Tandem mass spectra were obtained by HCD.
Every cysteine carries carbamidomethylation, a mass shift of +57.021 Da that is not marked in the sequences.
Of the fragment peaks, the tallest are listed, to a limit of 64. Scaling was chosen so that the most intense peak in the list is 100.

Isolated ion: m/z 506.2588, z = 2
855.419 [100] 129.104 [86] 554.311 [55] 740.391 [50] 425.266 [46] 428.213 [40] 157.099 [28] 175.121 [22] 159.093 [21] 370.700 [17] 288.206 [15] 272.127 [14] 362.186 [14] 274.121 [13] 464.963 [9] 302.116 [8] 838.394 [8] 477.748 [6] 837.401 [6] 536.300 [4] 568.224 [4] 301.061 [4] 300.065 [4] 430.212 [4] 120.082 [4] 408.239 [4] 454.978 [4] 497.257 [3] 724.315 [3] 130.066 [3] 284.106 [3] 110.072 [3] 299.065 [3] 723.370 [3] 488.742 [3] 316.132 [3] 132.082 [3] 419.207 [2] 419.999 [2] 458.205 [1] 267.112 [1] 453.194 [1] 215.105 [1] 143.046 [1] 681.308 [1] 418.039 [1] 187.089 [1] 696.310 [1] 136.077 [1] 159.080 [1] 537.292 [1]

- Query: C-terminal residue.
  Arginine, symbol R.

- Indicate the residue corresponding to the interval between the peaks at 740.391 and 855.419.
  For a gap of 115.028, the match is aspartate (D), with residue mass 115.027.

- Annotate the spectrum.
  * 175.121 = y(1) +R
* 288.206 = y(2) +I
* 425.266 = y(3) +H
* 554.311 = y(4) +E
* 740.391 = y(5) +W
* 370.700 = y(5)^2+
* 855.419 = y(6) +D
* 428.213 = y(6)^2+
* 477.748 = y(7)^2+ +V
* 157.099 = b(2) +GV
* 272.127 = b(3) +D
* 458.205 = b(4) +W
* 724.315 = b(6) +EH
* 837.401 = b(7) +I
* 408.239 = y(3)-NH3
* 536.300 = y(4)-H2O
* 723.370 = y(5)-NH3
* 362.186 = y(5)-NH3^2+
* 838.394 = y(6)-NH3
* 419.207 = y(6)-H2O^2+
* 129.104 = a(2)
* 430.212 = a(4)
* 497.257 = precursor-H2O^2+
* 215.105 = int. VD
* 267.112 = int. EH
* 274.121 = int. DW-CO
* 302.116 = int. DW
* 316.132 = int. WE
* 453.194 = int. WEH
* 568.224 = int. DWEH
* 110.072 = imm. H
* 159.093 = imm. W

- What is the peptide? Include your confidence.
  * GVDWEHIR: confident

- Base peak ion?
  At m/z 855.419 the ion is y(6), which denotes the last 6 residues (DWEHIR), charge 1+.

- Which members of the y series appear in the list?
  y1, y2, y3, y4, y5, y6 and y7.